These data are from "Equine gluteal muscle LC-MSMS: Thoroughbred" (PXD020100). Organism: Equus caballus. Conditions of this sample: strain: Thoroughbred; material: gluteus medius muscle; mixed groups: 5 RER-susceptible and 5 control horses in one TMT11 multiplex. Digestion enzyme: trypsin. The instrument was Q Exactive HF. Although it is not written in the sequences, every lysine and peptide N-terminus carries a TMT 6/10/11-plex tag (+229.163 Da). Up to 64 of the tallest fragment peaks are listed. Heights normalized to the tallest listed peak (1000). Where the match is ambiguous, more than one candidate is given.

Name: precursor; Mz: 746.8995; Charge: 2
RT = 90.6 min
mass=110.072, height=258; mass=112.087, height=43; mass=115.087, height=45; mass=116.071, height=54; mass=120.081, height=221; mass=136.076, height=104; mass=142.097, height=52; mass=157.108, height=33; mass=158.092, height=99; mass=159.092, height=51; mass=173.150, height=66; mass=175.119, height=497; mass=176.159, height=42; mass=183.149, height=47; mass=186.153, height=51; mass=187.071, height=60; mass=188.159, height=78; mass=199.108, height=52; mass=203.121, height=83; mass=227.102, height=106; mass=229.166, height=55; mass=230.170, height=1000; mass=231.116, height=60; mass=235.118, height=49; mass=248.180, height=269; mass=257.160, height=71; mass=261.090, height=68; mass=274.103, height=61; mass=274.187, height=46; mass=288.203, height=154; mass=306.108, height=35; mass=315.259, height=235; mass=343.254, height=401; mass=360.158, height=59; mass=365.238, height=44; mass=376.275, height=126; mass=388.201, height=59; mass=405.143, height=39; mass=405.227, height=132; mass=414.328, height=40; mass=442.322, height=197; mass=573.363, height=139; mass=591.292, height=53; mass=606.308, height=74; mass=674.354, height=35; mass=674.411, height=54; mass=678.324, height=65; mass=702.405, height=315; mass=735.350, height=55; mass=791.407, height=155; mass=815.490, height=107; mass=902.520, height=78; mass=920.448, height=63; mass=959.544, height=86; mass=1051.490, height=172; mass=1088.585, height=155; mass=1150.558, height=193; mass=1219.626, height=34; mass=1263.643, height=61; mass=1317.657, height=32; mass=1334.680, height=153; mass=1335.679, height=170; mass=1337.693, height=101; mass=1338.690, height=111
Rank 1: LVMELSGEMVR (confident)
Modified residues: only the fixed ones
Molecular formula: C61[13C]4H114N15[15N]O19S2
Calculated mass: 1491.7992 Da
Share of listed intensity explained: 64%
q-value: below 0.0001
Measured neutral mass: 1491.784 Da
Labelled peaks:
mass=110.072, height=258 (unassigned); mass=112.087, height=43 (immonium R-NH3); mass=115.087, height=45 (unassigned); mass=116.071, height=54 (unassigned); mass=120.081, height=221 (unassigned); mass=136.076, height=104 (unassigned); mass=142.097, height=52 (unassigned); mass=157.108, height=33 (y(1)-H2O); mass=158.092, height=99 (y(1)-NH3); mass=159.092, height=51 (unassigned); mass=173.150, height=66 (unassigned); mass=175.119, height=497 (y(1)); mass=176.159, height=42 (unassigned); mass=183.149, height=47 (unassigned); mass=186.153, height=51 (unassigned); mass=187.071, height=60 (GE internal); mass=188.159, height=78 (unassigned); mass=199.108, height=52 (unassigned); mass=203.121, height=83 (VM-CO internal); mass=227.102, height=106 (unassigned); mass=229.166, height=55 (unassigned); mass=230.170, height=1000 (intact tag); mass=231.116, height=60 (VM internal); mass=235.118, height=49 (unassigned); mass=248.180, height=269 (unassigned); mass=257.160, height=71 (y(2)-NH3); mass=261.090, height=68 (ME internal); mass=274.103, height=61 (SGE internal); mass=274.187, height=46 (y(2)); mass=288.203, height=154 (unassigned); mass=306.108, height=35 (unassigned); mass=315.259, height=235 (a(1)); mass=343.254, height=401 (b(1)); mass=360.158, height=59 (VME internal); mass=365.238, height=44 (unassigned); mass=376.275, height=126 (unassigned); mass=388.201, height=59 (y(3)-NH3); mass=405.143, height=39 (SGEM internal); mass=405.227, height=132 (y(3)); mass=414.328, height=40 (a(2)); mass=442.322, height=197 (b(2)); mass=573.363, height=139 (b(3)); mass=591.292, height=53 (y(5)); mass=606.308, height=74 (unassigned); mass=674.354, height=35 (unassigned); mass=674.411, height=54 (a(4)); mass=678.324, height=65 (y(6)); mass=702.405, height=315 (b(4)); mass=735.350, height=55 (unassigned); mass=791.407, height=155 (y(7)); mass=815.490, height=107 (b(5)); mass=902.520, height=78 (b(6)); mass=920.448, height=63 (y(8)); mass=959.544, height=86 (b(7)); mass=1051.490, height=172 (y(9)); mass=1088.585, height=155 (b(8)); mass=1150.558, height=193 (y(10)); mass=1219.626, height=34 (b(9)); mass=1263.643, height=61 (unassigned); mass=1317.657, height=32 (unassigned); mass=1334.680, height=153 (unassigned); mass=1335.679, height=170 (unassigned); mass=1337.693, height=101 (unassigned); mass=1338.690, height=111 (unassigned)